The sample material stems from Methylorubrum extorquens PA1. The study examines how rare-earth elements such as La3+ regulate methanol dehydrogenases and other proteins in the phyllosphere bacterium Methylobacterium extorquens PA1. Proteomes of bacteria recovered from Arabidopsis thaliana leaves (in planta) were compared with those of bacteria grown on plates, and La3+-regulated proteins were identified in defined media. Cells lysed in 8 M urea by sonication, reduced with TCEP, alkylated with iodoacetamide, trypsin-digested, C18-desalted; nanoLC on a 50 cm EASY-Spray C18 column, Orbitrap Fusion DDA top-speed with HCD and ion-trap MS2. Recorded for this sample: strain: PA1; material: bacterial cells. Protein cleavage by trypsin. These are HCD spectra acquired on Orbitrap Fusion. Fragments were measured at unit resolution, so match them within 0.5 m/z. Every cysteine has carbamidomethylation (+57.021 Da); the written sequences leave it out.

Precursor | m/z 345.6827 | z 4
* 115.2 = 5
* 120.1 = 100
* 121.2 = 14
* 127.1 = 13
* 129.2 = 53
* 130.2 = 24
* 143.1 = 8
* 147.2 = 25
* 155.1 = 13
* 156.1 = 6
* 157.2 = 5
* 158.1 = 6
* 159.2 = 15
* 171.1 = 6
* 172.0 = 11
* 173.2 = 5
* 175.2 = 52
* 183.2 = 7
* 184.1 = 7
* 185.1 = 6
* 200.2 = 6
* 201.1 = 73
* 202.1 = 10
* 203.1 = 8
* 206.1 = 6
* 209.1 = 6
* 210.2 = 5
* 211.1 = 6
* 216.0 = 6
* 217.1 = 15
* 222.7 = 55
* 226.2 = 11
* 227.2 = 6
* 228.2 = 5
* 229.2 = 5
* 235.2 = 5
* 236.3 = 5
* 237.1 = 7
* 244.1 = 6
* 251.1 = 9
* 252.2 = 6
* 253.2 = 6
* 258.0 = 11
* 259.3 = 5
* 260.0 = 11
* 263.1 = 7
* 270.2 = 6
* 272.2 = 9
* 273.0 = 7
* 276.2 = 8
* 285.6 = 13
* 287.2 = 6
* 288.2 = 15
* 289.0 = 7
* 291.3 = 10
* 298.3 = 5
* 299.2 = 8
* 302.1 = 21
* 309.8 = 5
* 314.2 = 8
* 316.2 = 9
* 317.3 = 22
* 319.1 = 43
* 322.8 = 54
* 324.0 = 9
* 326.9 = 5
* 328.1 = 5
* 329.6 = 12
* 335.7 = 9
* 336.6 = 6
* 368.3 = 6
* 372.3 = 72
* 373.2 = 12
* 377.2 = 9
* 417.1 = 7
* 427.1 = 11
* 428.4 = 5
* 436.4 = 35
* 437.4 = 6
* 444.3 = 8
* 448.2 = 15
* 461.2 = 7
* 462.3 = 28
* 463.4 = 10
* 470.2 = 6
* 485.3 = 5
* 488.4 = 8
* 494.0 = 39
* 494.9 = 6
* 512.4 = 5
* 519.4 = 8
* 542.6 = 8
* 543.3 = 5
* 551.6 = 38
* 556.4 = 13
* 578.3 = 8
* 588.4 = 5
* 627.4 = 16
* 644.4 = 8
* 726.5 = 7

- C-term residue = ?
  Arginine, written R.

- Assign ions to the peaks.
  {"175.2": "y1+ +R", "444.3": "y3+ +LR", "222.7": "y3++", "644.4": "y5+ +AE", "322.8": "y5++", "372.3": "y6++ +V", "436.4": "y7++ +K", "494.0": "y8++ +D", "551.6": "y9++ +D", "319.1": "b5++", "251.1": "a2+", "120.1": "immonium F"}

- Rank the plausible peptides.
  {"MFDDKVAELRR": "confident"}

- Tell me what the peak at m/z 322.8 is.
  The peak at m/z 322.8 comes from y5++, that is, the last 5 residues (AELRR), charge 2+.

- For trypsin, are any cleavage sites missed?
  2, C-terminal to K5 and R10.

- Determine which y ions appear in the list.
  y1, y3, y5, y6, y7, y8 and y9.